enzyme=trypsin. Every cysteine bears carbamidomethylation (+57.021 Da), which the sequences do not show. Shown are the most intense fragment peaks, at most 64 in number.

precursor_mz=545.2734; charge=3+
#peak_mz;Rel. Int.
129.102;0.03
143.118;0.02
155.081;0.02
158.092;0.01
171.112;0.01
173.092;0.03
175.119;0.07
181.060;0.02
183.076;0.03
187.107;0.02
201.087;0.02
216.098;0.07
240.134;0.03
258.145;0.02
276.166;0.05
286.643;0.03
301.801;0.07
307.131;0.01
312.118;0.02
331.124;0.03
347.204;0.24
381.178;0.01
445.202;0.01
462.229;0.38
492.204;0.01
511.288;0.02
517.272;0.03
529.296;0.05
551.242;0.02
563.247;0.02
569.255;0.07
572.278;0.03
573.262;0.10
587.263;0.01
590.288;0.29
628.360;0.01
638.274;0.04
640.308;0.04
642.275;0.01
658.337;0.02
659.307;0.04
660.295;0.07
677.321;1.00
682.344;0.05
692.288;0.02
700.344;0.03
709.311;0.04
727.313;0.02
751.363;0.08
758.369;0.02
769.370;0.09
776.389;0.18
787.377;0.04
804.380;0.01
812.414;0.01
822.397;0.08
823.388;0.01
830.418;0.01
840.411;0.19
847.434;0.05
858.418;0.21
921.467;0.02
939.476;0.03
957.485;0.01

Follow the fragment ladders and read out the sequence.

With m/z 545.2734 and charge 3+, the precursor has a neutral mass of 1632.798 Da.

Starting from water plus a proton (19.018), the y series reads from the C-terminus:
y1 175.119: +156.101 = R
y2 276.166: +101.047 = T
y3 347.204: +71.038 = A
y4 462.229: +115.025 = D
y5 590.288: +128.059 = Q
y6 677.321: +87.033 = S
y7 776.389: +99.068 = V
y8 847.434: +71.045 = A
Last y ion to whole peptide (MH+): 786.37 = a stretch that the mass alone does not identify

From the N-terminus, the b series, with one proton (1.007) as its origin:
b2 201.087: +200.080 = a gap consistent with A + E
b ion 587.263: +386.176 = a stretch that the mass alone does not identify
b ion 700.344: +113.081 = L/I
b ion 787.377: +87.033 = S
b ion 858.418: +71.041 = A
b ion 957.485: +99.067 = V

Sequence with mass gaps: (200.080 Da)(386.176 Da)LSAVSQDATR. L stands for leucine or isoleucine, which have the same mass.

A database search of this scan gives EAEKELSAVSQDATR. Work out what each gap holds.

EA weighs 200.080, for the gap of 200.080.
EKE weighs 386.180, for the gap of 386.176.
Calculated mass 1632.795 Da; observed 1632.798 Da.

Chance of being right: 99%
Identified fragments: 143.118 is int(AV-CO), 158.092 is y1-NH3, 171.112 is int(AV), 173.092 is a2, 175.119 is y1, 183.076 is b2-H2O, 187.107 is int(VS), 201.087 is b2, 216.098 is int(SQ), 240.134 is int(EK-H2O), 258.145 is int(EK), 276.166 is y2, 286.643 is y5-H2O^2, 312.118 is b3-H2O, 331.124 is int(SQD), 347.204 is y3, 445.202 is y4-NH3, 462.229 is y4, 569.255 is b5-H2O, 572.278 is y5-H2O, 573.262 is y5-NH3, 587.263 is b5, 590.288 is y5, 659.307 is y6-H2O, 660.295 is y6-NH3, 677.321 is y6, 682.344 is b6-H2O, 700.344 is b6, 758.369 is y7-H2O, 769.370 is b7-H2O, 776.389 is y7, 787.377 is b7, 830.418 is a8, 840.411 is b8-H2O, 847.434 is y8, 858.418 is b8, 939.476 is b9-H2O, 957.485 is b9